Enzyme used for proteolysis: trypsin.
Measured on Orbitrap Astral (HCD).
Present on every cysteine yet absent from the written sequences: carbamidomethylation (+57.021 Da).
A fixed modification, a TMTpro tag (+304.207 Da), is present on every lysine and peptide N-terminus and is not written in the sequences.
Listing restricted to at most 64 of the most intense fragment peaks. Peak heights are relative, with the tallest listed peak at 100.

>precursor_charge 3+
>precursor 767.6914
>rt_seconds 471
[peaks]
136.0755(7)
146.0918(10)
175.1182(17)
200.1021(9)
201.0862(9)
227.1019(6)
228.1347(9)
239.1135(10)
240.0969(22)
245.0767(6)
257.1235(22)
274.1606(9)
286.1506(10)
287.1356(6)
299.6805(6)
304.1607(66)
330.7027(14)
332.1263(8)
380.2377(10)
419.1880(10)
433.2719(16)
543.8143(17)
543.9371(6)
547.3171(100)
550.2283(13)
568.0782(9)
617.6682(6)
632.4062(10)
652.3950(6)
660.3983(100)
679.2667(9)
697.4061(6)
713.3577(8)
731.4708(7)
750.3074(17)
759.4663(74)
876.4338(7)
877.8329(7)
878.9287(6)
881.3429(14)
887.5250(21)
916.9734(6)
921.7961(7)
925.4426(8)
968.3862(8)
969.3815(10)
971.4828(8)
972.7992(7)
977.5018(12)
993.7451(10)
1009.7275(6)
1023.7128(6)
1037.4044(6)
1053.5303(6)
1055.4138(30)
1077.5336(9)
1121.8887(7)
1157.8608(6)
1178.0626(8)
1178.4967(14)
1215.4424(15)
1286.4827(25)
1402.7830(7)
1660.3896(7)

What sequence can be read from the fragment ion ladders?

Precursor m/z 767.6914 at 3+ works out to 2300.052 Da neutral mass.

Stepping through the y ions from the C-terminus, beginning from water plus a proton (19.018):
y1 175.1182: +156.1004 = R
y2 304.1607: +129.0425 = E
y3 419.1880: +115.0273 = D
y4 550.2283: +131.0403 = M
y5 679.2667: +129.0384 = E
y6 750.3074: +71.0407 = A
y7 881.3429: +131.0355 = M
y8 968.3862: +87.0433 = S
y9 1055.4138: +87.0276 = S
y10 1215.4424: +160.0286 = C(+57.02)
y11 1286.4827: +71.0403 = A
Gap between the last y ion and the whole peptide (MH+): 1014.58 = a gap (residues unknown)

Starting from a proton (1.007), the b series reads from the N-terminus:
b1 433.2719: +432.2646 = Q with the terminal +304.21
b2 547.3171: +114.0452 = N
b3 660.3983: +113.0812 = L/I
b4 759.4663: +99.0680 = V
b5 887.5250: +128.0587 = Q

Between the cleavages of b 887.5250 and y 1286.4827, by the precursor mass: 128.06 = Q

The peptide that matches is QNLVQQACSSMAEMDER, with a calculated mass of 2300.052 Da. The ladders do not distinguish L from I.

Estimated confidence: 0.99
Marked peaks:
* 175.1182 = y1+
* 304.1607 = y2+
* 419.1880 = y3+
* 550.2283 = y4+
* 679.2667 = y5+
* 750.3074 = y6+
* 881.3429 = y7+
* 968.3862 = y8+
* 1055.4138 = y9+
* 1215.4424 = y10+
* 1286.4827 = y11+
* 433.2719 = b1+
* 547.3171 = b2+
* 660.3983 = b3+
* 759.4663 = b4+
* 887.5250 = b5+
* 286.1506 = y2-H2O+
* 287.1356 = y2-NH3+
* 1037.4044 = y9-H2O+
* 632.4062 = a3+
* 731.4708 = a4+
* 200.1021 = int(QA)
* 201.0862 = int(AE)
* 228.1347 = int(NL)
* 245.0767 = int(DE)
* 257.1235 = int(QQ)
* 332.1263 = int(MAE)
* 969.3815 = y8+ 13C